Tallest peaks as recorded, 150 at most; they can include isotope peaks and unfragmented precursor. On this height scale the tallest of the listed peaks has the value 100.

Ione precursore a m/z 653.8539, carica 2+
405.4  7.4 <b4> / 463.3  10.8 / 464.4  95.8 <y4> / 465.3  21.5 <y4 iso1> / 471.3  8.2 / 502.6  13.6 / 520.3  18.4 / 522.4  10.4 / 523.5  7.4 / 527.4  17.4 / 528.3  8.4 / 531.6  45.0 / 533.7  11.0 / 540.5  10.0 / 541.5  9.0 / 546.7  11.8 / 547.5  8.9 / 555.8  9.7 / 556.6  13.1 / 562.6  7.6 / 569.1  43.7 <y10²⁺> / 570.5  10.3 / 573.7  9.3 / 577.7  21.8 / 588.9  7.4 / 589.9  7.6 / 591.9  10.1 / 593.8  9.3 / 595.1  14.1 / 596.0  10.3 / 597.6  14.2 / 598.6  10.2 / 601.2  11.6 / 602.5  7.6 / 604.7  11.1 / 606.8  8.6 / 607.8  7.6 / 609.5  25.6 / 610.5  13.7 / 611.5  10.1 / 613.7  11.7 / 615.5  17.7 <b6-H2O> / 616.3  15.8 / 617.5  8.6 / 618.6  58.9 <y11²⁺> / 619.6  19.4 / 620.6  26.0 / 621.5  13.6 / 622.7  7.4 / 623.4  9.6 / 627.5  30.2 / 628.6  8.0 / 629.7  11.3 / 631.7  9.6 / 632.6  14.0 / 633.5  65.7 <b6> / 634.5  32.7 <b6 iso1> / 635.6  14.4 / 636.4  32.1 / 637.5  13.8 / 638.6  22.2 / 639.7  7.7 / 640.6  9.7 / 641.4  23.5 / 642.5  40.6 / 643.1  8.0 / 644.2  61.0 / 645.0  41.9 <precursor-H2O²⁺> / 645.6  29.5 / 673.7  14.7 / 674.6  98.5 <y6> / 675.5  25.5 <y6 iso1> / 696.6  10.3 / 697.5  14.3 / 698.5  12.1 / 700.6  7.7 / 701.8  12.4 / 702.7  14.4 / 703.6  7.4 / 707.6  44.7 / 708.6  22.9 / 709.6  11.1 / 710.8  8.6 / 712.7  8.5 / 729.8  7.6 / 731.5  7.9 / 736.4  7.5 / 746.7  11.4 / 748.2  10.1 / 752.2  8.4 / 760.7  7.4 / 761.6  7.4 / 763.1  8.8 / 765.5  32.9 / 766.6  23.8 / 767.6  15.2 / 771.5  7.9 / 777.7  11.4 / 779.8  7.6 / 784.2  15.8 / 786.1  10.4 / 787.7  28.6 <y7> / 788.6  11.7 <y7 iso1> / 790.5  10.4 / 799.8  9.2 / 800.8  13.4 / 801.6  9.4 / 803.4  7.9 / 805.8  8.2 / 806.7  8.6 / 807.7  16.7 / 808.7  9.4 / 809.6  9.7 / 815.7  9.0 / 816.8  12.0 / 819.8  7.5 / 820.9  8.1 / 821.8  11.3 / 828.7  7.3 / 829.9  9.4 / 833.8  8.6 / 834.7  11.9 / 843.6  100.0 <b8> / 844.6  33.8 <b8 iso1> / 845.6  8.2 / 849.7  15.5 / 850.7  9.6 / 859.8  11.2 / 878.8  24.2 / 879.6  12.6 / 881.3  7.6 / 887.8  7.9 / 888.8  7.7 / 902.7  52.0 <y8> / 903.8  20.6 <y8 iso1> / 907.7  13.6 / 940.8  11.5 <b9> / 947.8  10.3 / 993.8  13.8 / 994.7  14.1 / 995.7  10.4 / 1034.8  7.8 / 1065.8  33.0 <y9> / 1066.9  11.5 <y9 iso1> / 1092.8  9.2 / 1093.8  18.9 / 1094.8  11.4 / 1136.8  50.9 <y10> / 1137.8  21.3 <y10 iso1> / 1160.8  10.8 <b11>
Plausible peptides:
1. AVAYDLPIPGYK 99%
Modified residues: none
Elemental formula: C63H95N13O17
Monoisotopic mass: 1305.6969 Da
Precursor mass error: -2.8 ppm
Matched intensity: 35%
Bond coverage: 9 of 11
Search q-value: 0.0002
Protein's organism: Selaginella moellendorffii
Residues whose order the peaks leave open: P7-I8, G10-Y11

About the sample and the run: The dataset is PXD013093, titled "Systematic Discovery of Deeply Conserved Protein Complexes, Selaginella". The sample was prepared from Selaginella moellendorffii. Conditions of this sample: run type: fraction series; material: green tissue; extract: native protein extract, size exclusion chromatography; fraction: SEC fraction 20. The proteins were cleaved with trypsin. Measured on Orbitrap Fusion Lumos. Fragment m/z values are accurate only to about 0.5.